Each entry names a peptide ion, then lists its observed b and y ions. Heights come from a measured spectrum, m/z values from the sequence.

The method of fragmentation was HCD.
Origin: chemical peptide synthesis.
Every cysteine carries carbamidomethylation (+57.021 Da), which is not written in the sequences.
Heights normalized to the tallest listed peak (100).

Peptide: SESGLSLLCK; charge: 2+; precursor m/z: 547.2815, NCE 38
147.113 57 y1
217.082 88 b2
304.114 6 b3
307.143 100 y2
420.228 52 y3
533.312 26 y4
620.344 60 y5
733.428 14 y6
790.449 23 y7
877.481 60 y8

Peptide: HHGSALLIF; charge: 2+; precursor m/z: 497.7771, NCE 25
166.086 37 y1
275.125 3 b2
279.170 15 y2
302.154 5 b6^2+
358.696 27 b7^2+
415.238 13 b8^2+
603.300 25 b6
716.384 100 b7
829.468 20 b8

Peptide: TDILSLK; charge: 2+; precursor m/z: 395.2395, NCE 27
147.113 19 y1
217.082 52 b2
260.197 14 y2
287.202 2 y5^2+
330.166 10 b3
347.229 42 y3
460.313 58 y4
530.282 1 b5
573.397 100 y5
688.424 61 y6

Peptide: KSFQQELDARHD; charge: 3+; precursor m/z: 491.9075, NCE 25
134.045 8 y1
216.134 4 b2
246.134 2 b4^2+
249.625 52 y4^2+
271.104 5 y2
307.138 9 y5^2+
310.164 8 b5^2+
363.203 3 b3
363.680 26 y6^2+
374.685 17 b6^2+
427.205 4 y3
428.201 4 y7^2+
491.261 16 b4
498.242 25 y4
556.260 7 y9^2+
602.309 12 b10^2+
613.269 67 y5
619.320 16 b5
629.794 25 y10^2+
670.839 10 b11^2+
673.310 100 y11^2+
726.353 31 y6
748.362 43 b6
855.396 9 y7
861.446 2 b7
976.473 13 b8
983.454 3 y8
1111.513 1 y9

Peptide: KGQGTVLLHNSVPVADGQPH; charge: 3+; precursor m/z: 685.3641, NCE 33
156.077 37 y1
186.106 1 b4^2+
186.124 4 b2
253.130 100 y2
314.182 4 b3
342.706 1 b7^2+
381.188 1 y3
410.701 12 y8^2+
438.210 20 y4
467.777 31 b9^2+
472.251 2 b5
524.799 49 b10^2+
553.237 7 y5
568.315 46 b11^2+
571.320 8 b6
617.849 12 b12^2+
624.274 23 y6
629.302 2 y12^2+
684.404 14 b7
715.909 2 b14^2+
723.342 7 y7
751.428 1 b15^2+
797.488 39 b8
820.395 65 y8
837.452 1 b17^2+
901.481 2 b18^2+
919.463 3 y9
934.547 7 b9
963.495 1 y19^2+
1006.495 5 y10
1048.590 2 b10
1120.538 4 y11
1135.622 3 b11
1234.690 8 b12
1257.597 2 y12
1673.897 1 b17

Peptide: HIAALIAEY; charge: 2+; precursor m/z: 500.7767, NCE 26
182.081 86 y1
251.150 8 b2
310.200 15 b6^2+
311.124 15 y2
322.187 4 b3
345.719 25 b7^2+
382.161 8 y3
393.224 12 b4
410.240 2 b8^2+
495.245 1 y4
506.309 70 b5
619.393 100 b6
690.430 96 b7
819.472 67 b8

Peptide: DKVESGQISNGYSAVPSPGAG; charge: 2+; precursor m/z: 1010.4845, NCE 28
204.098 2 y3
301.151 100 y4
388.183 6 y5
472.240 2 b4
485.235 81 y6
559.272 4 b5
584.304 7 y7
683.318 2 b13^2+
718.836 2 b14^2+
744.352 3 b7
857.436 7 b8
944.468 3 b9
952.971 3 y20^2+
1058.511 2 b10
1278.596 2 b12
1436.665 2 b14
1535.734 11 b15

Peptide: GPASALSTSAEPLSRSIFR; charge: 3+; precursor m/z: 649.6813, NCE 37
155.081 66 b2
175.119 32 y1
226.119 24 b3
313.151 11 b4
322.187 4 y2
384.188 8 b5
435.271 2 y3
488.290 48 y8^2+
522.303 5 y4
552.812 3 y9^2+
588.330 10 y10^2+
631.846 16 y11^2+
682.370 28 y12^2+
725.886 100 y13^2+
782.428 72 y14^2+
817.947 41 y15^2+
861.463 55 y16^2+
896.981 33 y17^2+
975.573 6 y8
1104.616 2 y9

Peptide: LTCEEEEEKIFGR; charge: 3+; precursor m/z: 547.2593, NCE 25
175.119 1 y1
215.139 15 b2
232.140 1 y2
310.698 1 y5^2+
375.170 1 b3
375.219 1 y6^2+
379.209 4 y3
439.740 1 y7^2+
492.293 3 y4
504.261 2 y8^2+
568.783 7 y9^2+
620.388 2 y5
633.304 15 y10^2+
713.319 100 y11^2+
749.430 2 y6
763.843 51 y12^2+
878.473 1 y7
891.340 1 b7
1007.516 2 y8
1136.558 1 y9
1265.601 1 y10

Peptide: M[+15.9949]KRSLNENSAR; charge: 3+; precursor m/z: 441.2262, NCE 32
175.119 18 y1
333.188 59 y3
447.231 100 y4
523.771 38 y9^2+
576.274 60 y5
587.818 40 y10^2+
632.355 33 b5
690.317 43 y6